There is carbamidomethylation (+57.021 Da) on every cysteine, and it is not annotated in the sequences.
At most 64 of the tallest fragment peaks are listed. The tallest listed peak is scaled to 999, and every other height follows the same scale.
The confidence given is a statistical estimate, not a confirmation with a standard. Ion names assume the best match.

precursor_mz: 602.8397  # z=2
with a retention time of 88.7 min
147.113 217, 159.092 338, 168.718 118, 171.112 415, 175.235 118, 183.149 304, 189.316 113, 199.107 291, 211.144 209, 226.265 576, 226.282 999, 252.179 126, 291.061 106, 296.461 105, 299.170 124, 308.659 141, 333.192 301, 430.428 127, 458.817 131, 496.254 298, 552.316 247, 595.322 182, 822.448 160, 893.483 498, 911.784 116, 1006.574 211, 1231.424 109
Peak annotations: y1 +K 147.113; y2 +W 333.192; y3 +Y 496.254; y4 +V 595.322; y6 +NL 822.448; y7 +A 893.483; y8 +L 1006.574; y9++ +P 552.316; b2 +TP 199.107; a2 171.112; int(PL-CO) 183.149; int(PL) 211.144; int(LAN) 299.170; imm(W) 159.092
What it could be:
1. TPLANLVYWK	high, 99%
PTMs: none | Formula: C59H89N13O14 | Monoisotopic mass: 1203.6652 Da | Mass error: -0.3 ppm | Matched intensity: 57% | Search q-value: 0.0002 | Protein match: Photosystem I P700 chlorophyll a apoprotein A2 (psaB, P09144) | Protein positions: 686-695 | Organism: Chlamydomonas reinhardtii | Order not shown by the fragments: N5-L6

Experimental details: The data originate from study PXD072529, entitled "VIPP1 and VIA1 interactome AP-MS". Species in the dataset: Synechocystis sp. PCC 6803 and Chlamydomonas reinhardtii. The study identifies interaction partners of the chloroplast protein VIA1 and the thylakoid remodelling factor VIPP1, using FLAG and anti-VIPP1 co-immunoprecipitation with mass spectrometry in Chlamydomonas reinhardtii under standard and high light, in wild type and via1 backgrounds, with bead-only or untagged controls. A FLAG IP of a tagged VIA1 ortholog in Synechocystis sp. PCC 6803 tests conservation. Experimental condition: extract: co-immunoprecipitation eluate, in-gel trypsin digest. The proteins underwent trypsin digestion. Fragmented using HCD.